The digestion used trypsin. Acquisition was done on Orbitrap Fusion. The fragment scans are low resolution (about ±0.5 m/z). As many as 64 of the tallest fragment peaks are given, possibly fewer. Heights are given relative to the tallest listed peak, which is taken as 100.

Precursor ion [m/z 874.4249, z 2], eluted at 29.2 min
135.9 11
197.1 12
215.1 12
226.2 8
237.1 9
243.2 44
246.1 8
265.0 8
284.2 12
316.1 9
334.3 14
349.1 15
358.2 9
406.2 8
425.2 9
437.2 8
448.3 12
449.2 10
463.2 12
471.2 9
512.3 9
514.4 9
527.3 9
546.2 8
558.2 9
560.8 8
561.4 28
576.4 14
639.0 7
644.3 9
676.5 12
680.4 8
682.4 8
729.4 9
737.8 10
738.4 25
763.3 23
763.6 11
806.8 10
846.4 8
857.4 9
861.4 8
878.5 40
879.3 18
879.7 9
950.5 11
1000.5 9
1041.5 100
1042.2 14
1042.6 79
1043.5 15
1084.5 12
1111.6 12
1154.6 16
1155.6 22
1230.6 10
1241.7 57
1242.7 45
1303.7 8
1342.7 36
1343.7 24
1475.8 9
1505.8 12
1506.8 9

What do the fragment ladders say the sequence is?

The precursor ion at m/z 874.4249 carries charge 2+, so its neutral mass is 1746.835 Da.

Stepping through the y ions from the C-terminus, beginning from water plus a proton (19.018):
y(n) 349.1: +330.1 = an unread stretch
y(n) 448.3: +99.2 = V
y(n) 561.4: +113.1 = L/I
y(n) 676.5: +115.1 = D
y(n) 763.3: +86.8 = S
y(n) 878.5: +115.2 = D
y(n) 1041.5: +163.0 = Y
y(n) 1154.6: +113.1 = L/I
y(n) 1241.7: +87.1 = S
y(n) 1342.7: +101.0 = T
y(n) 1505.8: +163.1 = Y
Taking the last y ion from MH+ leaves 242.0 = a gap that could be E + L/I, or K/Q + N

b series, read from the N-terminus, starting from a proton (1.007):
b2 243.2: +242.2 = a gap that could be E + L/I, or K/Q + N
b3 406.2: +163.0 = Y

That gives (242.2 Da)YTSLYDSDLV(330.1 Da); these steps do not settle the rest. Mass does not tell L from I, so L stands for either.

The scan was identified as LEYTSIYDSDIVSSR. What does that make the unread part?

242.2 Da is LE, whose residues add up to 242.127.
330.1 Da is SSR, whose residues add up to 330.165.
The whole peptide comes to 1746.831 Da, against 1746.835 measured.

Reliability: 99%
Peak annotations:
mz,ion
215.1,a2
226.2,b2-NH3
243.2,b2
349.1,y3
406.2,b3
448.3,y4
561.4,y5
576.4,b5-H2O
676.5,y6
763.3,y7
861.4,y8-NH3
878.5,y8
879.3,y8 M+1
1041.5,y9
1154.6,y10
1241.7,y11
1242.7,y11 M+1
1342.7,y12
1343.7,y12 M+1
1505.8,y13
1506.8,y13 M+1